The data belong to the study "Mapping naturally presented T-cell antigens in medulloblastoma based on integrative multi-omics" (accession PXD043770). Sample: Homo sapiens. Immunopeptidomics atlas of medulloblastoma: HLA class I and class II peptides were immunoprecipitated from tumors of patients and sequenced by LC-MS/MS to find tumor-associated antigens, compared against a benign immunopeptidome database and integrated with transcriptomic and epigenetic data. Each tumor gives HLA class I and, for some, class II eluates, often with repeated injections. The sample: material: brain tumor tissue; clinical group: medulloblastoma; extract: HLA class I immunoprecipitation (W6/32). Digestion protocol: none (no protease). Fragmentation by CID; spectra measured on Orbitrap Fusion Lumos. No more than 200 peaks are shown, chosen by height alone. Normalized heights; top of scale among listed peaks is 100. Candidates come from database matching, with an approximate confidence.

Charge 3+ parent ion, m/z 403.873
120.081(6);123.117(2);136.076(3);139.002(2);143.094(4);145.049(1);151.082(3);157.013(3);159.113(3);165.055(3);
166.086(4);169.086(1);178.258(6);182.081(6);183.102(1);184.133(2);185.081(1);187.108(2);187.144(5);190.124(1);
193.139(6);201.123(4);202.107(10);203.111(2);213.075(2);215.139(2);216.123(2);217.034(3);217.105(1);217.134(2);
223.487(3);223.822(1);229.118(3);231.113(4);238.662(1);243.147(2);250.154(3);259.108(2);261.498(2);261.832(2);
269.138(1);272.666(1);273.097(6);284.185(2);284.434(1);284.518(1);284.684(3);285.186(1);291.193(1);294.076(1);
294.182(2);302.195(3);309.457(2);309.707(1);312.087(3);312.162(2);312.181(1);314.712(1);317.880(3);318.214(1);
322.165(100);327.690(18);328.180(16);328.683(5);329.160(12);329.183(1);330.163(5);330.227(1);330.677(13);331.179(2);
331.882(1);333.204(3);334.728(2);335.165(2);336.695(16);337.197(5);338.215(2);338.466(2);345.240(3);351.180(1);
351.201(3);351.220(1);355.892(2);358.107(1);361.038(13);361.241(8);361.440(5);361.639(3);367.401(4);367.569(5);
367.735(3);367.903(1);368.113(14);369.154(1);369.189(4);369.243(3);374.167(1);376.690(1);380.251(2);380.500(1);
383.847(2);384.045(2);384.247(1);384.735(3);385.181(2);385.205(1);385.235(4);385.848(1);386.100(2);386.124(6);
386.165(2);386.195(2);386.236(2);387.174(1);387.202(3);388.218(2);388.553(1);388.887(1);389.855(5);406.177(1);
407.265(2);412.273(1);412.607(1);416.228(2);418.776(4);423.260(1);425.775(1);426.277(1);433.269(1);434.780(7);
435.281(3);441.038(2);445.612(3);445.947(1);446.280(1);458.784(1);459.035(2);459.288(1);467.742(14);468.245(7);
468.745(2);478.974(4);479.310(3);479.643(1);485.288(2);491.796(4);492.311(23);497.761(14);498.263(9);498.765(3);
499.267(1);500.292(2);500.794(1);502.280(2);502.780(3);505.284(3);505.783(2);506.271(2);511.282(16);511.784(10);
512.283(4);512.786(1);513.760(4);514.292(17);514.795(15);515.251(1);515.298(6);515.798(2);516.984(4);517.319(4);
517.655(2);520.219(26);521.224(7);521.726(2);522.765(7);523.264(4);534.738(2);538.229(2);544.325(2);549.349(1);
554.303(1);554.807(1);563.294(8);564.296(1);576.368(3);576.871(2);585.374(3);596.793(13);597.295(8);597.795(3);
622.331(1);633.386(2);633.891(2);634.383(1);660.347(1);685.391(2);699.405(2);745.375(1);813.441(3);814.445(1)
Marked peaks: 166.086 y1+, 294.182 y2+, 407.265 y3+, 544.325 y4+, 272.666 y4++, 336.695 y5++, 467.742 y7++, 312.162 y7+++, 538.229 b4+, 522.765 b8++, 328.180 y5-NH3++, 385.205 y6-H2O++, 259.108 b2-NH3+, 406.177 b3-NH3+, 520.219 b4-H2O+, 513.760 b8-H2O++, 120.081 Imm-F, 328.683 y5-NH3++ M+1, 329.183 y5-NH3++ M+2, 337.197 y5++ M+1, 468.245 y7++ M+1, 468.745 y7++ M+2, 521.224 b4-H2O+ M+1, 523.264 b8++ M+1
Rank 1: QFFDQHLKF (prob. 90%)
PTMs: none
Formula: C59H80N14O14
Calculated monoisotopic mass: 1208.5978 Da
Bond coverage: 6 of 8
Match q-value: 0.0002
Protein match: Alpha-1,3-mannosyl-glycoprotein 2-beta-N-acetylglucosaminyltransferase (MGAT1, P26572)
Position in protein: 323-331
Organism: Homo sapiens
Neutral mass: 1208.597 Da